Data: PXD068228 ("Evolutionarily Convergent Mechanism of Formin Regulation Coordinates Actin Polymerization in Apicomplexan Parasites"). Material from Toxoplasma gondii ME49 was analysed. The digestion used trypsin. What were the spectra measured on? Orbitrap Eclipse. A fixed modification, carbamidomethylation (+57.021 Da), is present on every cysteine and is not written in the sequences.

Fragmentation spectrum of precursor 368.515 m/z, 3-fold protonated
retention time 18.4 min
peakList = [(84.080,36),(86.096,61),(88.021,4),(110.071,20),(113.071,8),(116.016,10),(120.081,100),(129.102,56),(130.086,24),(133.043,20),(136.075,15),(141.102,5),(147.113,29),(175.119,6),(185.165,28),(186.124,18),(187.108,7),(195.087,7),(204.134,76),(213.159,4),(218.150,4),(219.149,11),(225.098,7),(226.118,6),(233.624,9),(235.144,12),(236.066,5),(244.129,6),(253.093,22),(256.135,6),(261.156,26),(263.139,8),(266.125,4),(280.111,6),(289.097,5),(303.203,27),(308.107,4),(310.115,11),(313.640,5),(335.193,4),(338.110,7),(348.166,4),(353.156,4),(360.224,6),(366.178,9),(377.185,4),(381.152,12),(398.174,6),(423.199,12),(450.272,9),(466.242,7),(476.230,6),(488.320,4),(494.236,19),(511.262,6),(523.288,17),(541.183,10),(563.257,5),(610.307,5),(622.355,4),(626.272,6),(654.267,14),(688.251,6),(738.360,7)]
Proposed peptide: LDHGACFVGK 99%
Chemical formula: C48H74N14O14S; Calculated mass: 1102.5230 Da; Intensity explained: 71%; Bonds covered: 7 of 9; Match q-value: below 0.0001; Measured neutral mass: 1102.523 Da; Order not shown by the fragments: L1-H3
Ion assignments: imm K-17 (84.080); imm L/I (86.096); imm H (110.071); imm F (120.081); y_1-18 (129.102); y_1-17 (130.086); imm C(cam) (133.043); y_1 (147.113); y_2-18 (186.124); y_2-17 (187.108); int HG (195.087); y_2 (204.134); int DH-28 (225.098); int DH (253.093); int HGA (266.125); int CF-28 (280.111); int GAC (289.097); y_3 (303.203); int CF (308.107); int DHG (310.115); b_3-18 (348.166); b_3 (366.178); int DHGA (381.152); b_4 (423.199); y_4 (450.272); a_5 (466.242); b_5-18 (476.230); b_5 (494.236); y_5 (610.307); a_6 (626.272); b_6 (654.267); y_7 (738.360)